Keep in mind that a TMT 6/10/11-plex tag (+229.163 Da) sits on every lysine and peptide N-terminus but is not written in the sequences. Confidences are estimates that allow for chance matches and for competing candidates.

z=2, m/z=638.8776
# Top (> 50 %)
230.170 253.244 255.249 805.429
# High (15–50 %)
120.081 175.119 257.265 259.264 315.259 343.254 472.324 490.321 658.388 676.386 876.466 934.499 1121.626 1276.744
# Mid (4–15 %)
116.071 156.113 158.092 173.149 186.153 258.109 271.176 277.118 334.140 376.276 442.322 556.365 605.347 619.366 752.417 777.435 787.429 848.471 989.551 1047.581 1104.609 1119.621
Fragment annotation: 120.08: immonium F, 158.09: y1-NH3, 175.12: y1, 230.17: whole tag, 258.11: internal-GEA, 271.18: y2-NH3, 315.26: a1, 334.14: internal-FEG, 343.25: b1, 472.32: y4, 490.32: b2, 619.37: b3, 658.39: y6, 676.39: b4, 777.44: a5, 787.43: y7, 805.43: b5, 848.47: a6, 876.47: b6, 934.50: y8, 989.55: b7, 1276.74: prec
Top candidate: IFEGEALLR - very high
PTMs: only the fixed ones | Formula: C56[13C]4H98N13[15N]O16 | Calculated monoisotopic mass: 1275.7390 Da | Error: +1.3 ppm | Matched intensity: 56% | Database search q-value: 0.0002 | Neutral mass: 1275.741 Da

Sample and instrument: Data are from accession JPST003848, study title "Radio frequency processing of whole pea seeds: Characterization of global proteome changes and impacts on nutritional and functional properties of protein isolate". Source organism: Lathyrus oleraceus subsp. oleraceus. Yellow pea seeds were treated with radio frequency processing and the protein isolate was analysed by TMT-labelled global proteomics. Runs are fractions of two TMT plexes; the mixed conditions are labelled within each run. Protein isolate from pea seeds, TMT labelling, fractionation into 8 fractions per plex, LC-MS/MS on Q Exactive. The peptides result from digestion with trypsin. Mass spectrometer used: Q Exactive.